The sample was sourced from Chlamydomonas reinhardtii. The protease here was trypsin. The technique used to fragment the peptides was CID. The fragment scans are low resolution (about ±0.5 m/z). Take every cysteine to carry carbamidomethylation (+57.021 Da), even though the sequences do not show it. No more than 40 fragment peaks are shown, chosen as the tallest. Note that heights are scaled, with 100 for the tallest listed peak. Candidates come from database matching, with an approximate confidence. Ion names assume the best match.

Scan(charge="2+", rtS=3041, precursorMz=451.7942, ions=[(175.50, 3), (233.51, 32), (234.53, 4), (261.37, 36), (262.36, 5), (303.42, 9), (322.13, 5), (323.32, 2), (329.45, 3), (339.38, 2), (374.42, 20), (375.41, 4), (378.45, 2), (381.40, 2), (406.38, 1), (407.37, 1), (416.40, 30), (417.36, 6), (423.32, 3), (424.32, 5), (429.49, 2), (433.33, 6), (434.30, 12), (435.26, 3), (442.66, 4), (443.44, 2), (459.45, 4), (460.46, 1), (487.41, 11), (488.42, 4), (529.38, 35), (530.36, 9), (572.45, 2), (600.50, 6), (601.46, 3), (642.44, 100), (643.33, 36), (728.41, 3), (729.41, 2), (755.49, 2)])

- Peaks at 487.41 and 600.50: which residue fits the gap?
  Delta = 113.09; match: leucine or isoleucine (L/I) (residue mass 113.08).

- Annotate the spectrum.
  y2 +QR 303.42, y3 +L 416.40, y4 +L 529.38, y5 +L 642.44, y6 +L 755.49, b2 +FL 261.37, b3 +L 374.42, b4 +L 487.41, b5 +L 600.50, b6 +Q 728.41, a2 233.51, a4 459.45, b3 iso1 375.41, y3 iso1 417.36, b4 iso1 488.42, y4 iso1 530.36, b5 iso1 601.46, y5 iso1 643.33

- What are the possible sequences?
  FLLLLQR (99%)

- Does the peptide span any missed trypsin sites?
  No, none.

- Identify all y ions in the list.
  y2, y3, y4, y5 and y6.